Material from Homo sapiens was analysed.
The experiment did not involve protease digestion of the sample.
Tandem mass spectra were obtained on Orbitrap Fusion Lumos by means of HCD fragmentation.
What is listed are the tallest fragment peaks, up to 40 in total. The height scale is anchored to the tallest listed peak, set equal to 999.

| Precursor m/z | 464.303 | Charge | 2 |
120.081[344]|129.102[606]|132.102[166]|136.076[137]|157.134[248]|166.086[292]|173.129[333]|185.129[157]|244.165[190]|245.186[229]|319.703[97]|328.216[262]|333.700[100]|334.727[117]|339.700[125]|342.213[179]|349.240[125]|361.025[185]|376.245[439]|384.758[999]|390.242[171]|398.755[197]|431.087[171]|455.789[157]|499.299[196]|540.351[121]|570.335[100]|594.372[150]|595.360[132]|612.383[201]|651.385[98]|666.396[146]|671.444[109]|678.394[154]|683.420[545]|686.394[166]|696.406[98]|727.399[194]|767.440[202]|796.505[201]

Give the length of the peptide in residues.
8 residues long.

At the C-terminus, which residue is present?
Residue: leucine or isoleucine (L/I).

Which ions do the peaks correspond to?
132.102: y(1) +L
245.186: y(2) +I
671.444: y(6)
499.299: b(4)
612.383: b(5) +I
683.420: b(6) +A
342.213: b(6)++
796.505: b(7) +I
398.755: b(7)++
594.372: b(5)-H2O
595.360: b(5)-NH3
666.396: b(6)-NH3
333.700: b(6)-NH3++
390.242: b(7)-NH3++
455.789: precursor-NH3++

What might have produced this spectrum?
KQNKIAIL
Certainty: highly likely, 95%
Close rivals: none in contention

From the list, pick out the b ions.
b4, b5, b6 and b7.

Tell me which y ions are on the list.
y1, y2 and y6.

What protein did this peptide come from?
55 kDa erythrocyte membrane protein (MPP1, Q00013), residues 371 to 378.

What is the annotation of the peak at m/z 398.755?
Peak m/z 398.755 -> b(7)++: the first 7 residues (KQNKIAI), charge 2+.